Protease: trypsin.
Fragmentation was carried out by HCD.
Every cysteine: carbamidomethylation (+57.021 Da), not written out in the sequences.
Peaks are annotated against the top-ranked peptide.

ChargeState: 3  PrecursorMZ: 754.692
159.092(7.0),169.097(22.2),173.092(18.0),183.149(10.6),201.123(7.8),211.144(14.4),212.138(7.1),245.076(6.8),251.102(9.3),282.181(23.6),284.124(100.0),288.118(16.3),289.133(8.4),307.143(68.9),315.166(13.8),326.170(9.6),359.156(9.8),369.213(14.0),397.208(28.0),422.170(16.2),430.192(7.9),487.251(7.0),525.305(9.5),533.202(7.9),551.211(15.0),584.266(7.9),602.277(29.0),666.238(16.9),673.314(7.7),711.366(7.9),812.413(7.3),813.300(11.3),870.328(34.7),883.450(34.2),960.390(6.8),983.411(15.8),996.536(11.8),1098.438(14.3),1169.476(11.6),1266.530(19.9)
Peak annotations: 307.14 [y2+ +CK], 422.17 [y3+ +D], 551.21 [y4+ +E], 666.24 [y5+ +D], 813.30 [y6+ +F], 870.33 [y7+ +G], 983.41 [y8+ +L], 1098.44 [y9+ +D], 1169.48 [y10+ +A], 1266.53 [y11+ +P], 173.09 [b2+ +TA], 288.12 [b3+ +D], 359.16 [b4+ +A], 487.25 [b5+ +K], 602.28 [b6+ +D], 812.41 [b8+ +PL], 883.45 [b9+ +A], 996.54 [b10+ +I], 289.13 [y2-H2O+], 533.20 [y4-H2O+], 584.27 [b6-H2O+], 169.10 [int(PA)], 183.15 [int(PL-CO)], 211.14 [int(PL)], 245.08 [int(DE)], 282.18 [int(PLA)], 284.12 [int(PAD)], 315.17 [int(DAK)], 326.17 [int(DPL)], 397.21 [int(DPLA)], 430.19 [int(DAKD)]
ID: TADAKDPLAIPADLGFDEDCK
Chance of being right: 0.99
Mods: only the fixed ones; Calculated monoisotopic mass: 2261.0522 Da; Matched intensity: 89%; Bond coverage: 17 of 20; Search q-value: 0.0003; Observed mass: 2261.054 Da; Order not fixed by the main ion series: T1-A2, P7-L8, C20-K21